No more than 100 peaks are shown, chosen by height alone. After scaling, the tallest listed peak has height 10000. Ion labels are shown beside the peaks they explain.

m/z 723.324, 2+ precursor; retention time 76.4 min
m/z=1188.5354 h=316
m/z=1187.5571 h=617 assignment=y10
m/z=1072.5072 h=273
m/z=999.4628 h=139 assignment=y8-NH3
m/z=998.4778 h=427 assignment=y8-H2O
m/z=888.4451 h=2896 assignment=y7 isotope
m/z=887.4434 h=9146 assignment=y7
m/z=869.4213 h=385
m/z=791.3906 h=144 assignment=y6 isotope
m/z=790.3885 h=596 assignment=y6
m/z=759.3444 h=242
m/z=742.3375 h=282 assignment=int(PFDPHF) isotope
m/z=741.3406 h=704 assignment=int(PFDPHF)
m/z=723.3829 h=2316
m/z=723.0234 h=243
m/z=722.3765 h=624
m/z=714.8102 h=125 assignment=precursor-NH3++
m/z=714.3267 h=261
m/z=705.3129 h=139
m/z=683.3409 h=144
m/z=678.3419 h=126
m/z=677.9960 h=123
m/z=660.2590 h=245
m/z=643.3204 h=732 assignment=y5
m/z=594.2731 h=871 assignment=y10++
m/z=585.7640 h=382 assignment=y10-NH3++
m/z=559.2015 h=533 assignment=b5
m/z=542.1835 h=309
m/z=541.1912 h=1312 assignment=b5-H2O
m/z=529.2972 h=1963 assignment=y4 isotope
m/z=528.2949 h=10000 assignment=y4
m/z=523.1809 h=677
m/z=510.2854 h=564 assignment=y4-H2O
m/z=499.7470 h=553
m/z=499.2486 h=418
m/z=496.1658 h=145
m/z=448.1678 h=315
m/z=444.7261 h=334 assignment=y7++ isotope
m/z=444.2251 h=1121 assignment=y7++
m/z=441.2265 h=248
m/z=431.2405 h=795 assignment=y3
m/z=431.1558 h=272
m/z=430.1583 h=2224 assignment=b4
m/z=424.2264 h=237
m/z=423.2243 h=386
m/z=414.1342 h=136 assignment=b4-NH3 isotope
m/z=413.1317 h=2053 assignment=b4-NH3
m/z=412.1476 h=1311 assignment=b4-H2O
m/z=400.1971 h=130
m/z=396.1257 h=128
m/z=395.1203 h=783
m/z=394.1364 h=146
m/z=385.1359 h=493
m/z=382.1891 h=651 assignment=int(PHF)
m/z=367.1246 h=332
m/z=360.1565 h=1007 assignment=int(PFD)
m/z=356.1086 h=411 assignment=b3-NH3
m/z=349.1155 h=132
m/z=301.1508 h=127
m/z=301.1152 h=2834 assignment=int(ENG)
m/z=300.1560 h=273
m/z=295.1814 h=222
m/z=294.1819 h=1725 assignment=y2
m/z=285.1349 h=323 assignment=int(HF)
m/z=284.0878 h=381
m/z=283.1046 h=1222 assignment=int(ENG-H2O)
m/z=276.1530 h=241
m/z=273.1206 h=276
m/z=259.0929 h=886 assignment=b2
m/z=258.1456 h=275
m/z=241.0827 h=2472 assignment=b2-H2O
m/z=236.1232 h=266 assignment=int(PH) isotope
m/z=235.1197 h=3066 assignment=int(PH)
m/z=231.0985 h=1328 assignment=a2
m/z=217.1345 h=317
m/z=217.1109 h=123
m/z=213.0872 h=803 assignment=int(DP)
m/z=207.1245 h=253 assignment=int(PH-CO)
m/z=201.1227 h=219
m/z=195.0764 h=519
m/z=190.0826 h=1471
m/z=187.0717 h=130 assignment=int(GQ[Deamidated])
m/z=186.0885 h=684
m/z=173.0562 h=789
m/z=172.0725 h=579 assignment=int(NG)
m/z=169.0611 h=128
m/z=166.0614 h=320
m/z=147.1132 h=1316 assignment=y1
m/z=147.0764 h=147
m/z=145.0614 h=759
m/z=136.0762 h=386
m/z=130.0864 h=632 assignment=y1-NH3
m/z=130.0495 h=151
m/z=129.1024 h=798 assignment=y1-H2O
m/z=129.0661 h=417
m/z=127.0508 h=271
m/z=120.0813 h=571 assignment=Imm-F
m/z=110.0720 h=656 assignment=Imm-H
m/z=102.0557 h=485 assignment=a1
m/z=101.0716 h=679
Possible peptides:
  EENGQ[Deamidated]PFDPHFK - 50%
  EEN[Deamidated]GQPFDPHFK - 50%
Measured neutral mass: 1444.633 Da

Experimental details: Taxon: Homo sapiens. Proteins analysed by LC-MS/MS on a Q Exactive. Experimental condition: method: Q Exactive, LC-MS/MS. Enzymatic digestion was performed using trypsin. For these spectra the fragmentation method was HCD.